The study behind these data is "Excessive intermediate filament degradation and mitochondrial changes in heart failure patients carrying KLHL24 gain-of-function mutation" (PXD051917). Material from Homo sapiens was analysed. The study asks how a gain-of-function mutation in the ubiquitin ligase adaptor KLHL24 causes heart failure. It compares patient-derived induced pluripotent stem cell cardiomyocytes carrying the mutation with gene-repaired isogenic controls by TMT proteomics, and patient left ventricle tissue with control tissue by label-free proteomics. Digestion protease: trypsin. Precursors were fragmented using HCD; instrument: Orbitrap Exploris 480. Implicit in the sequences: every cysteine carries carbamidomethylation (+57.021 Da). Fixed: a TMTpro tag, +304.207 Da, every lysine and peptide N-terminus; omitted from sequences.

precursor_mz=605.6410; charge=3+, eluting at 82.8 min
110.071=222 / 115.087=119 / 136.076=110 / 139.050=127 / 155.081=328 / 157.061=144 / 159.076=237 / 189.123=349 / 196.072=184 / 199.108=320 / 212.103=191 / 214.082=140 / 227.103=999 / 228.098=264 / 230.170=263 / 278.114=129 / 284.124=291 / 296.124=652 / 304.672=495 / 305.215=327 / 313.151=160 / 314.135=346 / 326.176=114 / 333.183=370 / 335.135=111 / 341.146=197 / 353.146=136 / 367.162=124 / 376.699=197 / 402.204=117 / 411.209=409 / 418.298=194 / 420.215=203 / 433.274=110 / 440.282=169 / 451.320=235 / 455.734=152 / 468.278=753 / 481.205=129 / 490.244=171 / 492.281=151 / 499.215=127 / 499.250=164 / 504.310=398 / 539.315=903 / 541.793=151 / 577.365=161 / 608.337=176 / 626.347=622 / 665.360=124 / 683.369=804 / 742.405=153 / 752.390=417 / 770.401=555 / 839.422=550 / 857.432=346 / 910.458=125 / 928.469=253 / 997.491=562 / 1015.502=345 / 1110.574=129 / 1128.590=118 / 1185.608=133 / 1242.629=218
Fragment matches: 189.12 y2 | 468.28 b1 | 539.32 b2 | 626.35 b3 | 683.37 b4 | 770.40 b5 | 857.43 b6 | 928.47 b7 | 1015.50 b8 | 1128.59 b9 | 1185.61 b10 | 1242.63 b11 | 608.34 b3-H2O | 665.36 b4-H2O | 752.39 b5-H2O | 839.42 b6-H2O | 910.46 b7-H2O | 997.49 b8-H2O | 1110.57 b9-H2O | 440.28 a1 | 742.41 a5 | 155.08 int GP | 159.08 int AS | 199.11 int PE-CO | 212.10 int GGP | 227.10 int PE | 284.12 int GPE | 296.12 int PES-H2O | 314.14 int PES | 341.15 int GGPE | 136.08 imm(Y) | 305.22 whole tag
Top candidate: YASGSSASLGGPESAVA
Reliability: near certain
Monoisotopic mass: 1813.9019 Da
Mass error: -0.4 ppm
Explained intensity: 66%
Bond coverage: 12 of 16
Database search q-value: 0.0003
Species: Homo sapiens
Observed mass: 1813.901 Da